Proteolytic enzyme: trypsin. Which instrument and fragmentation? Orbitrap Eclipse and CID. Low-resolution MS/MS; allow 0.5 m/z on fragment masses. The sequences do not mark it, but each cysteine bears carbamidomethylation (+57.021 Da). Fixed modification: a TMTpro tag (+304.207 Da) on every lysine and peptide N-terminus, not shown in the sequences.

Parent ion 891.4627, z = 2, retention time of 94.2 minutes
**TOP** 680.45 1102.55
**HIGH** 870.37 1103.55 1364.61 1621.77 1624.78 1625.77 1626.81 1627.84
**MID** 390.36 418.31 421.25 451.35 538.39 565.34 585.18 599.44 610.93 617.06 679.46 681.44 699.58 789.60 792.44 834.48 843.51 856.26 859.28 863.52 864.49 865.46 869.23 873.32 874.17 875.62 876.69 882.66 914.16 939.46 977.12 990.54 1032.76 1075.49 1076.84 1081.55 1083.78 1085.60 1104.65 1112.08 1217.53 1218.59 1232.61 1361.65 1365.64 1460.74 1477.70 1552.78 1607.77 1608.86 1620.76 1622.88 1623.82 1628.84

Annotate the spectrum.
* 390.36 = a1
* 418.31 = b1
* 421.25 = y3
* 565.34 = b2
* 680.45 = b3
* 681.44 = b3 isotope
* 792.44 = y6
* 843.51 = b4
* 882.66 = p-H2O^2
* 939.46 = y7
* 990.54 = b5
* 1085.60 = y8-NH3
* 1102.55 = y8
* 1103.55 = y8 isotope
* 1217.53 = y9
* 1218.59 = y9 isotope
* 1232.61 = b7
* 1361.65 = b8
* 1364.61 = y10
* 1365.64 = y10 isotope
* 1460.74 = b9
* 1607.77 = b10
* 1608.86 = b10 isotope

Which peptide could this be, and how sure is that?
LFDYFNQEVFR [99%]

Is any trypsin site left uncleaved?
Missed sites: 0.

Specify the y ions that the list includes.
y3, y6, y7, y8, y9 and y10.

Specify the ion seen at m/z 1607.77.
m/z 1607.77 = b10; the first 10 residues (LFDYFNQEVF), charge 1+.